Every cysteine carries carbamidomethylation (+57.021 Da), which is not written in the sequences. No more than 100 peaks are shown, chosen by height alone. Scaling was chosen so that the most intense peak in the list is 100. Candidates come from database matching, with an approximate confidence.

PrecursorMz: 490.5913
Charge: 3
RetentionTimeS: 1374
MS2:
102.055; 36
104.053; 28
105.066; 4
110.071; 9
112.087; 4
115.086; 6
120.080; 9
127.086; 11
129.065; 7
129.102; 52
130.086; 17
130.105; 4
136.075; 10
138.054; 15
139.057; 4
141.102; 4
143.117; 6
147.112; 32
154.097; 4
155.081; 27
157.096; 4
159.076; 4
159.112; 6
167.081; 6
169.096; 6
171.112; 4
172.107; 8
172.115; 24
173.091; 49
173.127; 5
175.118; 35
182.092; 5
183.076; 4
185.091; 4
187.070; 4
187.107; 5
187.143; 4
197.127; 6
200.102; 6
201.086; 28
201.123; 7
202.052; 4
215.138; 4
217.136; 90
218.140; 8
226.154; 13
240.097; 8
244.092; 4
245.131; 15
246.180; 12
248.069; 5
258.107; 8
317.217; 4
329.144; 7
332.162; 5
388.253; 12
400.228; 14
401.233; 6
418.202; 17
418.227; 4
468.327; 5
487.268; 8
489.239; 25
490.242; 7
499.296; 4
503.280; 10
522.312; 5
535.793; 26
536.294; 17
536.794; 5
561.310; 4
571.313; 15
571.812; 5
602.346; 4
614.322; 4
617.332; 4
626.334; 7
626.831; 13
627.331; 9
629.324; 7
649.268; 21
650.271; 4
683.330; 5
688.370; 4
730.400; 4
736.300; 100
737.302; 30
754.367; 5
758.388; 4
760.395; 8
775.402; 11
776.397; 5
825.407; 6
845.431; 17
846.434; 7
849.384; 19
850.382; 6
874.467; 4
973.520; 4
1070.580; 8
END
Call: AEQAPKDQVDAAVK [near certain]
Mods: none; Elemental formula: C62H104N18O23; Bonds covered: 12 of 13; From protein: Bifunctional glutamate/proline--tRNA ligase (EPRS1, A0A671YQC7); Residues: 834-847; Taxon: Sparus aurata; Observed mass: 1468.752 Da
Peaks accounted for: 102.06 is imm E, 129.10 is y1-H2O, 130.09 is y1-NH3, 130.11 is y1-H2O M+1, 147.11 is y1, 159.11 is y3++, 173.09 is a2, 183.08 is b2-H2O, 201.09 is b2, 246.18 is y2, 258.11 is DAA internal, 317.22 is y3, 329.14 is b3, 388.25 is y4, 487.27 is y9++, 503.28 is y5, 535.79 is y10++, 536.29 is y10++ M+1, 536.79 is y10++ M+2, 571.31 is y11++, 571.81 is y11++ M+1, 602.35 is y6, 626.33 is y12-H2O++, 626.83 is y12-NH3++, 627.33 is y12-NH3++ M+1, 683.33 is PKDQVD internal, 730.40 is y7, 845.43 is y8, 846.43 is y8 M+1, 973.52 is y9, 1070.58 is y10

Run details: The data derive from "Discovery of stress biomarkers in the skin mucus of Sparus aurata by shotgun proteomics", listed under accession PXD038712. The origin of the sample is Sparus aurata. Experimental condition: material: skin mucus; treatment: hypoxia. Enzyme: trypsin. Source instrument: Q Exactive.